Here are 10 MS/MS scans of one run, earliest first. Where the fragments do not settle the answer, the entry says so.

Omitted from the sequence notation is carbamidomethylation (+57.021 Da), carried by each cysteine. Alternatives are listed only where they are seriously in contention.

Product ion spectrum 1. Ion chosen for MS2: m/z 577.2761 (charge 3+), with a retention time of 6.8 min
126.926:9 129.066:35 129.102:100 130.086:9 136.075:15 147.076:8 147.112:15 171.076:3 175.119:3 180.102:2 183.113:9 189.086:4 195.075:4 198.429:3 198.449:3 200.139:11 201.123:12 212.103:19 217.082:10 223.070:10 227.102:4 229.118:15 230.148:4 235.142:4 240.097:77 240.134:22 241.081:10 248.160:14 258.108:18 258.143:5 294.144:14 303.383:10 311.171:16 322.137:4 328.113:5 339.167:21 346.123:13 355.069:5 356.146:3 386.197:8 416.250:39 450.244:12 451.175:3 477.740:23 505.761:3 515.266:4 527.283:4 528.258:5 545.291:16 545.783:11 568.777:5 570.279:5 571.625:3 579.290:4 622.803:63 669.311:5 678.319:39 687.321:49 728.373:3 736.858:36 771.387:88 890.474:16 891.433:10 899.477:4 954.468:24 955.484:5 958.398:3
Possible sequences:
  EQVESEEKPEEPATK (confidence 99%)
Mods: none; Precursor mass error: +0.6 ppm; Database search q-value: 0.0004
Fragment matches: 129.102 (y1-18); 130.086 (y1-17); 147.112 (y1); 189.086 (internal-ES-28); 201.123 (internal-VE-28); 217.082 (internal-ES); 227.102 (internal-PE); 229.118 (internal-VE); 230.148 (y2-18); 240.097 (b2-18); 240.134 (internal-EK-18); 241.081 (b2-17); 248.160 (y2); 258.108 (b2); 258.143 (internal-EK); 328.113 (internal-ESE-18); 339.167 (b3-18); 346.123 (internal-ESE); 356.146 (internal-PEE); 386.197 (y7^2); 416.250 (y4); 450.244 (y8^2); 505.761 (y9-18^2); 527.283 (y5-18); 545.291 (y5); 570.279 (y10-18^2); 579.290 (y10^2); 622.803 (y11^2); 678.319 (y12-18^2); 687.321 (y12^2); 736.858 (y13^2); 771.387 (y7); 899.477 (y8)

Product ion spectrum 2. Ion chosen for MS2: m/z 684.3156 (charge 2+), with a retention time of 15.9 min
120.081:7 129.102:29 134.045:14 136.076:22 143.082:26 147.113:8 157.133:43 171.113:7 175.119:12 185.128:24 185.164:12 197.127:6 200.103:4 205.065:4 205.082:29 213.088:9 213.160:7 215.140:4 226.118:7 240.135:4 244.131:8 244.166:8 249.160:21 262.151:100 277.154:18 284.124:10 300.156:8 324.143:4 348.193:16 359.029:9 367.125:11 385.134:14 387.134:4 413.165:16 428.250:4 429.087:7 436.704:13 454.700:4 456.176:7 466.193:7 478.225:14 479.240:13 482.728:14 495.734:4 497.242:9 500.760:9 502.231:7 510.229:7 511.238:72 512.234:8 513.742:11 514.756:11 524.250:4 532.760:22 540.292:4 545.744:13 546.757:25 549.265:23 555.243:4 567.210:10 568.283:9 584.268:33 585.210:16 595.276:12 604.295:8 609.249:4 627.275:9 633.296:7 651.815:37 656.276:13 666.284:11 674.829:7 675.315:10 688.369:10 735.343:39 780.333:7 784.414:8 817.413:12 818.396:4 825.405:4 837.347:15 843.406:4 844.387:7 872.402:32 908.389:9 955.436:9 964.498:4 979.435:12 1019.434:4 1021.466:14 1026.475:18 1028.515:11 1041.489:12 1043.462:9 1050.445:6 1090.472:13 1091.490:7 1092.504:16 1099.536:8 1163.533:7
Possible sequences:
  IYAM[Oxidation]HWATDSR via the M+1 peak (confidence 99%)
Mods: oxidation on M4; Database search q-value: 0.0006; Protein: Guanine nucleotide-binding protein subunit beta (AWC38_SpisGene11572, A0A2B4RZG2)
Fragment matches: 136.076 (Imm-Y); 175.119 (y1); 249.160 (a2); 262.151 (y2); 277.154 (b2); 348.193 (b3); 436.704 (y7^2); 478.225 (y4); 495.734 (b8^2); 510.229 (y8^2); 513.742 (y9-64^2); 545.744 (y9^2); 549.265 (y5); 595.276 (y10-64^2); 627.275 (y10^2); 651.815 (precursor-64^2); 735.343 (y6); 825.405 (b7-64); 872.402 (y7); 955.436 (y8-64); 1019.434 (y8); 1026.475 (y9-64); 1090.472 (y9)

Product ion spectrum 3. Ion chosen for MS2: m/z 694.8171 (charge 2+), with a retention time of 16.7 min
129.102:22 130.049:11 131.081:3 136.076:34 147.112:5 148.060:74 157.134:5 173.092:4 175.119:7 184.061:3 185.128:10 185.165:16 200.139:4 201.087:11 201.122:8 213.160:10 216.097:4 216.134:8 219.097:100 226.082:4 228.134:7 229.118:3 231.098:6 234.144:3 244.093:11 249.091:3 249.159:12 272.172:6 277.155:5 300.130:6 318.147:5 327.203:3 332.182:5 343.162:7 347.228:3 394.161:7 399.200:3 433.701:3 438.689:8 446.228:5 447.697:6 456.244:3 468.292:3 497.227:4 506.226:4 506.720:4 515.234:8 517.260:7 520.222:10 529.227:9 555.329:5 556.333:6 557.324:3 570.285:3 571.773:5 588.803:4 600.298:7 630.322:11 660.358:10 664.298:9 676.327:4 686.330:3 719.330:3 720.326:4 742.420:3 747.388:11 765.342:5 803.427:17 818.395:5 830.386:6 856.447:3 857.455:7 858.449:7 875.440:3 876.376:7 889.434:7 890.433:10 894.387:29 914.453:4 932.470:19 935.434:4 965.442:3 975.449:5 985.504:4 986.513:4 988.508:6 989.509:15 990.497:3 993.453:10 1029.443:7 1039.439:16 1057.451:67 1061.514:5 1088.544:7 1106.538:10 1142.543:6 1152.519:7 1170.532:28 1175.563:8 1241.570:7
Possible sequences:
  SKETAM[Oxidation]TEYIAE (confidence 99%)
Mods: oxidation on M6; Precursor mass error: +1.4 ppm; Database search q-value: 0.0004
Fragment matches: 130.049 (y1-18); 136.076 (Imm-Y); 148.060 (y1); 157.134 (internal-IA-28); 173.092 (internal-TA); 185.128 (internal-IA); 201.087 (y2-18); 216.134 (b2); 219.097 (y2); 231.098 (internal-ET); 249.091 (internal-M[Oxidation]T); 249.159 (internal-YI-28); 277.155 (internal-YI); 332.182 (y3); 394.161 (internal-TEY); 438.689 (b8-18^2); 446.228 (b4); 447.697 (b8^2); 517.260 (b5); 520.222 (b9-18^2); 529.227 (b9^2); 600.298 (b6-64); 664.298 (b6); 765.342 (b7); 830.386 (b8-64); 876.376 (b8-18); 894.387 (b8); 993.453 (b9-64); 1039.439 (b9-18); 1057.451 (b9); 1106.538 (b10-64); 1142.543 (a10); 1152.519 (b10-18); 1170.532 (b10); 1241.570 (b11)

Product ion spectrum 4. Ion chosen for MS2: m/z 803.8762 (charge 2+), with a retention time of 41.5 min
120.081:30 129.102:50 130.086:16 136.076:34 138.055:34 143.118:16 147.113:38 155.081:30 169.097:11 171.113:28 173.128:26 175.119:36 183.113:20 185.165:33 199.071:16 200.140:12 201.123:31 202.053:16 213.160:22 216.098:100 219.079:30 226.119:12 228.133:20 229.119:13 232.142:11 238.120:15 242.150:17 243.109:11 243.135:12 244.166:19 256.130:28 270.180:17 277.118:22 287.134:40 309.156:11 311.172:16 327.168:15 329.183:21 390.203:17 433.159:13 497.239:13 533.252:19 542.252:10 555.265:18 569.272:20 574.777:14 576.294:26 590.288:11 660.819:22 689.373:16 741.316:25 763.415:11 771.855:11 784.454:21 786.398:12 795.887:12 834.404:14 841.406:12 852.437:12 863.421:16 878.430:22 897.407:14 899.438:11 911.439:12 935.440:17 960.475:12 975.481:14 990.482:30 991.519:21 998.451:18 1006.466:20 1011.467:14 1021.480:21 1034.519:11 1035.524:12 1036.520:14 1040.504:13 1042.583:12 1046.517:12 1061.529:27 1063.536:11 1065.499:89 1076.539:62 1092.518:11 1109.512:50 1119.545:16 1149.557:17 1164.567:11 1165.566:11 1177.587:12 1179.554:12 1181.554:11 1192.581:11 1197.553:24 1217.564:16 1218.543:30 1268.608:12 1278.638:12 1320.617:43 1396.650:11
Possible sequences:
  SQAPGTPGAVGDFGW[Dioxidation]K (confidence 40%)
  other (confidence 60%)
Fragment matches: 120.081 (Imm-F); 129.102 (y1-18); 130.086 (y1-17); 147.113 (y1); 199.071 (b2-17); 216.098 (b2); 226.119 (internal-APG); 228.133 (internal-GAV); 238.120 (internal-PGT-18); 256.130 (internal-PGT); 287.134 (b3); 327.168 (internal-APGT); 533.252 (y10^2); 542.252 (b6); 569.272 (y4); 574.777 (y11-18^2); 660.819 (y13^2); 741.316 (y6); 1065.499 (y10); 1320.617 (y13)

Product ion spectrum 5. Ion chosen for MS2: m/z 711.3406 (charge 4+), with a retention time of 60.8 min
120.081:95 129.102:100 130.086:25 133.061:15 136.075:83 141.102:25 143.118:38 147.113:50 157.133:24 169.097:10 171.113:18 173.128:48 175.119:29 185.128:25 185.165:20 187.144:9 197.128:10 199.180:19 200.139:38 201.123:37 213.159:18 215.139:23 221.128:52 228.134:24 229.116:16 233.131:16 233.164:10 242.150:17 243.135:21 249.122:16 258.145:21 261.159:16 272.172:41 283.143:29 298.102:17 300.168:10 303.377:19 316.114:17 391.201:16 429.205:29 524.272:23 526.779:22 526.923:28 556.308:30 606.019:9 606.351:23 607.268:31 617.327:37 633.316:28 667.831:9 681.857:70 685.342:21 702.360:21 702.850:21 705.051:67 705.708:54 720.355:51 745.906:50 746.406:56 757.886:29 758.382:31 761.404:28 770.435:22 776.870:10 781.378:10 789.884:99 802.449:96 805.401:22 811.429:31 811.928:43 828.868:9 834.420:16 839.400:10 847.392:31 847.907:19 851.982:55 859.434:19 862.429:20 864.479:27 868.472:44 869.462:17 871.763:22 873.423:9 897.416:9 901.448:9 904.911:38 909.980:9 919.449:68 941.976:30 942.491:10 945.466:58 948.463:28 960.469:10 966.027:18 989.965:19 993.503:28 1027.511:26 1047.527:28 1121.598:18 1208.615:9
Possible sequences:
  KEYDALAAGIDDPFNM[Oxidation]KPYEGPPGTK via the M+2 peak (confidence 98%)
Mods: oxidation on M16; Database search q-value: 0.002; Protein: Cytochrome c oxidase subunit 5B, mitochondrial (Cox5b, A0A2B4RPW9)
Fragment matches: 120.081 (Imm-F); 129.102 (y1-18); 130.086 (y1-17); 136.075 (Imm-Y); 147.113 (y1); 242.150 (internal-AGI); 258.145 (b2); 526.923 (y14^3); 556.308 (y6); 607.268 (b5); 667.831 (y12^2); 685.342 (y7); 720.355 (b6); 757.886 (y14-64^2); 758.382 (y14-64^2 iso1); 781.378 (y14-17^2); 789.884 (y14^2); 847.392 (y15^2); 862.429 (b8); 901.448 (b9-18); 904.911 (y16^2); 919.449 (b9); 945.466 (y9); 989.965 (y18^2)

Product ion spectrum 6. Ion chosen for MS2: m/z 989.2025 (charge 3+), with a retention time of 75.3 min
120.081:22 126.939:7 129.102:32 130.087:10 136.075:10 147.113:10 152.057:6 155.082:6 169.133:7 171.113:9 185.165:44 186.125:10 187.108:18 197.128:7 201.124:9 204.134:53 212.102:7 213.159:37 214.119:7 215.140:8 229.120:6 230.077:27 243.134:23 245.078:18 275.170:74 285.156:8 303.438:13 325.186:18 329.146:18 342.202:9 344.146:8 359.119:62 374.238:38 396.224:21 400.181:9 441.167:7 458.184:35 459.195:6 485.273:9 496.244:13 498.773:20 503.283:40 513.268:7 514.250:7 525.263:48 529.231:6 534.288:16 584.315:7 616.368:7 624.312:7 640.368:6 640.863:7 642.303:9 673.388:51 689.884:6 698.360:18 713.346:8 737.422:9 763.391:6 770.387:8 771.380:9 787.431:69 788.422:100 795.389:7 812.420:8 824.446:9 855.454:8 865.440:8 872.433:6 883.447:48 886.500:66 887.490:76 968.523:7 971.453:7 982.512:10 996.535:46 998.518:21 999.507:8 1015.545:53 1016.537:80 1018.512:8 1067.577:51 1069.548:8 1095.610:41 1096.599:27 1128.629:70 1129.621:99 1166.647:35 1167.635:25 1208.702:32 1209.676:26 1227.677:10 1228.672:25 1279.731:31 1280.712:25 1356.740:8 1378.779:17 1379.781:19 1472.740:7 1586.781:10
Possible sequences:
  LVPGGLAESTGLLAVNDEVLEVN[Deamidated]GIEVAGK via the M+1 peak (confidence 70%)
  LVPGGLAESTGLLAVNDEVLEVNGIEVAGK via the M+2 peak (confidence 10%)
  LVPGGLAESTGLLAVN[Deamidated]DEVLEVNGIEVAGK via the M+1 peak (confidence 10%)
Deamidation and a 13C precursor both add about 1 Da.
Protein: Partitioning defective 6-like gamma (Pard6g, A0A2B4SHM7)
Fragment matches (best match): 129.102 (y1-18); 130.087 (y1-17); 147.113 (y1); 155.082 (internal-PG); 169.133 (internal-VP-28); 171.113 (internal-GL); 185.165 (a2); 186.125 (y2-18); 187.108 (y2-17); 197.128 (internal-VP); 201.124 (internal-EV-28); 204.134 (y2); 212.102 (internal-PGG); 213.159 (b2); 214.119 (internal-VN); 215.140 (internal-LE-28); 229.120 (internal-EV); 230.077 (internal-ND); 243.134 (internal-LE); 245.078 (internal-DE); 275.170 (y3); 285.156 (internal-AVN); 325.186 (internal-PGGL); 329.146 (internal-VND); 342.202 (internal-EVL); 344.146 (internal-DEV); 359.119 (internal-NDE); 374.238 (y4); 396.224 (internal-PGGLA); 400.181 (internal-AVND); 485.273 (y5-18); 503.283 (y5); 525.263 (internal-PGGLAE); 616.368 (y6); 673.388 (y7); 737.422 (b8); 771.380 (y8-17); 788.422 (y8); 824.446 (b9); 887.490 (y9); 982.512 (b11); 998.518 (y10-18); 999.507 (y10-17); 1016.537 (y10); 1095.610 (b12); 1129.621 (y11); 1208.702 (b13); 1228.672 (y12); 1279.731 (b14); 1378.779 (b15); 1379.781 (b15 iso1); 1472.740 (y14); 1586.781 (y15)

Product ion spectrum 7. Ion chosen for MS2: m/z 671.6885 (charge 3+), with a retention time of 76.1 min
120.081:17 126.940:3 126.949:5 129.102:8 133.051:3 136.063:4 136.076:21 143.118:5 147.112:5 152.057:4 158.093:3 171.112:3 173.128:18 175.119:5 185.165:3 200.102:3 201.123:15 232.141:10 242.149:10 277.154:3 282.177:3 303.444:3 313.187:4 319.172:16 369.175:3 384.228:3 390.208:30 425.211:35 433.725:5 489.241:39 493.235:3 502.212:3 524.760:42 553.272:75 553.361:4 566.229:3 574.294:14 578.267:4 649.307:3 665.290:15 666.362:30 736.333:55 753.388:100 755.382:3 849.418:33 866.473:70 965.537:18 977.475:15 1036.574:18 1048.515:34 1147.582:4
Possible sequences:
  SPAM[Oxidation]YVAIQAVLSLYASGR (confidence 95%)
Mods: oxidation on M4; Precursor mass error: +1.8 ppm; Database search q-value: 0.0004
Fragment matches: 136.076 (Imm-Y); 143.118 (internal-VA-28); 158.093 (y1-17); 171.112 (internal-VA); 173.128 (internal-LS-28); 175.119 (y1); 200.102 (internal-QA); 201.123 (internal-LS); 232.141 (y2); 242.149 (internal-IQ); 277.154 (internal-LY); 313.187 (internal-AIQ); 319.172 (y3); 390.208 (y4); 553.272 (y5); 566.229 (b5); 578.267 (internal-PAM[Oxidation]YV); 665.290 (b6); 666.362 (y6); 736.333 (b7); 753.388 (y7); 849.418 (b8); 866.473 (y8); 965.537 (y9); 977.475 (b9); 1036.574 (y10); 1048.515 (b10); 1147.582 (b11)

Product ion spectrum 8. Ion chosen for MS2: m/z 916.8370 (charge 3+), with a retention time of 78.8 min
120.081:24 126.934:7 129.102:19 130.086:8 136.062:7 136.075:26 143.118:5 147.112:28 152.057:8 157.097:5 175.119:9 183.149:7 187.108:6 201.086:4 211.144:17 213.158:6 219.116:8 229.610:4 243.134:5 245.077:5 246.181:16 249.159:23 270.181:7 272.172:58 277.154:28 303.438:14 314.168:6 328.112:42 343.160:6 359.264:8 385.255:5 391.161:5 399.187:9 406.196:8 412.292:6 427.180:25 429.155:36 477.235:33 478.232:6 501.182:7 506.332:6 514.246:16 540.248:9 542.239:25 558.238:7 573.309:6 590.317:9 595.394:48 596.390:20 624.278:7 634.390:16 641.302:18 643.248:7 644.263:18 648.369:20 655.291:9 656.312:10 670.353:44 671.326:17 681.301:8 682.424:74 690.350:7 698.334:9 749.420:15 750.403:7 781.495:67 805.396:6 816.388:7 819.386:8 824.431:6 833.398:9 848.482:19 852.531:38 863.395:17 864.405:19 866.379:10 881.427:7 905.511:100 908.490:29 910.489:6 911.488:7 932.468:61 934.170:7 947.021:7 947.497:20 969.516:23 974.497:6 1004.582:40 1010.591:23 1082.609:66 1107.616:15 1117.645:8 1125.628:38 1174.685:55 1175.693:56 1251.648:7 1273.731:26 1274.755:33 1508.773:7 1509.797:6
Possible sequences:
  EADELLKGIIPDDVIDGTAVSPLIPR via the M+2 peak (confidence 99%)
Mods: none; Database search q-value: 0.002
Fragment matches: 175.119 (y1); 201.086 (b2); 272.172 (y2); 328.112 (internal-PDD); 385.255 (y3); 412.292 (internal-LLKG); 427.180 (internal-PDDV); 558.238 (b5); 595.394 (y5); 655.291 (internal-PDDVID); 671.326 (b6); 682.424 (y6); 781.495 (y7); 824.431 (y16-17^2); 852.531 (y8); 910.489 (precursor-17^3); 969.516 (b9); 974.497 (b19-18^2); 1010.591 (y10); 1082.609 (b10); 1107.616 (y11-18); 1125.628 (y11); 1508.773 (b14)

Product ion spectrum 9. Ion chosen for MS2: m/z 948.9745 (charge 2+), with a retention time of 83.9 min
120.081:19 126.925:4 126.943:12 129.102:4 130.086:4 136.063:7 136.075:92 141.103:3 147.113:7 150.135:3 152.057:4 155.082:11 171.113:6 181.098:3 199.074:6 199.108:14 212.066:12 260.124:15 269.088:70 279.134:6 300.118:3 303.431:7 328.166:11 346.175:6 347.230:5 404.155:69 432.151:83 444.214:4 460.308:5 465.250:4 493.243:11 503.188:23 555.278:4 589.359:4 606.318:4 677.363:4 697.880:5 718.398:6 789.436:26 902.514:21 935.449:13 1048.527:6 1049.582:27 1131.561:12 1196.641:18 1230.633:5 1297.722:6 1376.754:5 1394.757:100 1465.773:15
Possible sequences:
  N[Ammonia-loss]NGYAPTFFLAEELTVK (confidence 35%)
  NN[Ammonia-loss]GYAPTFFLAEELTVK (confidence 35%)
  other (confidence 30%)
Localization is not certain.
Fragment matches (best match): 120.081 (Imm-F); 129.102 (y1-18); 130.086 (y1-17); 136.075 (Imm-Y); 147.113 (y1); 171.113 (internal-PT-28); 181.098 (internal-PT-18); 199.108 (internal-PT); 212.066 (b2); 269.088 (b3); 328.166 (internal-PTF-18); 346.175 (internal-PTF); 347.230 (y3); 404.155 (a4); 432.151 (b4); 460.308 (y4); 493.243 (internal-PTFF); 503.188 (b5); 589.359 (y5); 677.363 (internal-PTFFLA); 697.880 (y12^2); 718.398 (y6); 789.436 (y7); 902.514 (y8); 1049.582 (y9); 1196.641 (y10); 1376.754 (y12-18); 1394.757 (y12); 1465.773 (y13)

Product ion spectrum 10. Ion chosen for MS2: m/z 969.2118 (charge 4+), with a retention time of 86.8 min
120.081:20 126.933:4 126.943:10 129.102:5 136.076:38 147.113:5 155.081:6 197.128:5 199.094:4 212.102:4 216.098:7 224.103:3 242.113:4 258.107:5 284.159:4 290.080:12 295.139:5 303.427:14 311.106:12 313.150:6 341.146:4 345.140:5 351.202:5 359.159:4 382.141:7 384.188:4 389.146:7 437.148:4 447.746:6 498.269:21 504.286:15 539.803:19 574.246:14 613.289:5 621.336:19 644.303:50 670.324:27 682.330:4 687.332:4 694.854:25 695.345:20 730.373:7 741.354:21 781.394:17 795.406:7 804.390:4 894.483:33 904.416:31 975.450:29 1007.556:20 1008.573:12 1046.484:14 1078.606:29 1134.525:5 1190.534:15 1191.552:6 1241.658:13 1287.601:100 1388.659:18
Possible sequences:
  VPATGWGQILAYM[Oxidation]AFCEVSQEQTPGSAAYAGDFGFK via the M+3 peak (confidence 70%)
  VPATGW[Oxidation]GQILAYMAFCEVSQEQTPGSAAYAGDFGFK via the M+3 peak (confidence 10%)
  other (confidence 20%)
Localization is not certain.
Fragment matches (best match): 120.081 (Imm-F); 129.102 (y1-18); 136.076 (Imm-Y); 147.113 (y1); 155.081 (internal-PG); 197.128 (b2); 216.098 (internal-SQ); 224.103 (internal-PGS-18); 242.113 (internal-PGS); 258.107 (internal-QE); 290.080 (internal-CE); 311.106 (internal-YM[Oxidation]); 313.150 (internal-PGSA); 345.140 (internal-SQE); 351.202 (y3); 382.141 (internal-AYM[Oxidation]); 384.188 (internal-QTPG); 389.146 (internal-CEV); 437.148 (internal-FCE); 498.269 (y4); 613.289 (y5); 644.303 (y13^2); 670.324 (y6); 741.354 (y7); 904.416 (y8); 975.450 (y9); 1046.484 (y10); 1190.534 (y12); 1287.601 (y13); 1388.659 (y14)

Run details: Peptides were produced with trypsin as the protease. Fragmented using HCD.